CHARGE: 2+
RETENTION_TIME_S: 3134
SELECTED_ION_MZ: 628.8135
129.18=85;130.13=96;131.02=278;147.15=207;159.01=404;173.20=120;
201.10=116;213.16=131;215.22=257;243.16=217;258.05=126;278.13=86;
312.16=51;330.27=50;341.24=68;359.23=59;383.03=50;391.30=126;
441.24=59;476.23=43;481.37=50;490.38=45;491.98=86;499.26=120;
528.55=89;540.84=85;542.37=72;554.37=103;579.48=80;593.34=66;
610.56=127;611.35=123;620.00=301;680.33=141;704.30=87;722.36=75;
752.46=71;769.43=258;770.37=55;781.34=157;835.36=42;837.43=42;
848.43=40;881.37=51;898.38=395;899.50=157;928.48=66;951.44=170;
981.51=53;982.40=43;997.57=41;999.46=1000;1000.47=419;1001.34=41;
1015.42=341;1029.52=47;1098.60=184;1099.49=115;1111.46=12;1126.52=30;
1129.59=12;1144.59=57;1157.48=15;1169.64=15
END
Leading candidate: SAVTENTYLMK
Match probability: 99%
Backbone bonds with an ion: 9 of 10
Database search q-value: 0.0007
From protein: Vitellogenin 4 precursor (vtg4, A0A8M1NAN4)
Location: 61-71
Specificity: one end was not made by the enzyme
Assignments: 999.46: y8, 1000.47: y8 isotope, 159.01: b2, 898.38: y7, 620.00: prec-H2O²⁺, 131.02: a2, 769.43: y6, 147.15: y1, 1098.60: y9, 951.44: a9, 899.50: y7 isotope, 391.30: y3, 258.05: b3, 1099.49: y9 isotope, 554.37: y4, 130.13: y1-NH3, 278.13: y2, 129.18: y1-H2O, 540.84: y9-H2O²⁺, 752.46: y6-NH3, 341.24: b4-H2O, 359.23: b4, 770.37: y6 isotope, 981.51: y8-H2O, 881.37: y7-NH3, 848.43: b8-H2O, 1169.64: y10

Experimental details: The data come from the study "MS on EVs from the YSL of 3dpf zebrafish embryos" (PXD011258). Species sampled: Danio rerio. Sample conditions: material: extracellular vesicles. The peptides result from digestion with trypsin. Measured on LTQ Orbitrap (HCD). Fragment masses are of low resolution, good to about 0.5 m/z.